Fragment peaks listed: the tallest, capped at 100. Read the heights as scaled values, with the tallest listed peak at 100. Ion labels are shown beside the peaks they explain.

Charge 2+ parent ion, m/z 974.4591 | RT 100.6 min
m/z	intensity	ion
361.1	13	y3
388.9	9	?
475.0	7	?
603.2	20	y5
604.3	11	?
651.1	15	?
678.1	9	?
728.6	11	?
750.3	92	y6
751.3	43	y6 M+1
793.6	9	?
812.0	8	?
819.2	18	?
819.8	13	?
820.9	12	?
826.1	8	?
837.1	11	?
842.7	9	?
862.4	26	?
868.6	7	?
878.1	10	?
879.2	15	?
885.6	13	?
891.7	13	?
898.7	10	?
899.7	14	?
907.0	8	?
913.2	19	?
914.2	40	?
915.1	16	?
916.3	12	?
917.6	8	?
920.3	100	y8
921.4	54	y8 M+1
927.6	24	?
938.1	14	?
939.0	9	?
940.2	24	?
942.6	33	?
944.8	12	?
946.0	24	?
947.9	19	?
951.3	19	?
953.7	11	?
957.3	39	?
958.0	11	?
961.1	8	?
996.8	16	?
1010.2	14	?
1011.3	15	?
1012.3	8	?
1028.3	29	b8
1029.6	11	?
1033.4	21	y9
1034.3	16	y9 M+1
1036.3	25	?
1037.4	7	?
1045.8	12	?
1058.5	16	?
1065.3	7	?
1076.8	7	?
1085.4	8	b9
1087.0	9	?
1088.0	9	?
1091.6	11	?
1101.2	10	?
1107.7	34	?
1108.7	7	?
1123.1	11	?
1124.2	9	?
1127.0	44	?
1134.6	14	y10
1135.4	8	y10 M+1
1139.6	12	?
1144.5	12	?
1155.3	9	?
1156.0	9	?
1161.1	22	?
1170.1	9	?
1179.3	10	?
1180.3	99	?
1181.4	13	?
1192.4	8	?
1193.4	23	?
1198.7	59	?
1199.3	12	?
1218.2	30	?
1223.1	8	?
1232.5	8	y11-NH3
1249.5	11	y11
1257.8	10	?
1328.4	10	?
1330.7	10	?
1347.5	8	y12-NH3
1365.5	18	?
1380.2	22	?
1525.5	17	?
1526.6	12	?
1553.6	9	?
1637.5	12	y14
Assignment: YFLC[Carbamidomethyl]DDTIGIFELGER (firm)
Mods: carbamidomethylation on C4 | Calculated mass: 1946.9084 Da | Error: -2.4 ppm | Share of listed intensity explained: 25% | Measured neutral mass: 1946.904 Da

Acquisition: This sample is of Pieris rapae rapae origin. The study characterizes the sperm proteome of the Cabbage White butterfly, comparing fertilizing eupyrene sperm with anucleate apyrene sperm. Sperm morphs were separated by panning from wild-caught adult males, pooled three males per biological replicate (six per morph), and analyzed label-free with technical replicates. Experimental condition: health: wild-caught adult male. Enzyme used for proteolysis: trypsin. Fragmentation: CID; instrument: Orbitrap Fusion Lumos. Expect fragment mass errors of up to 0.5 m/z.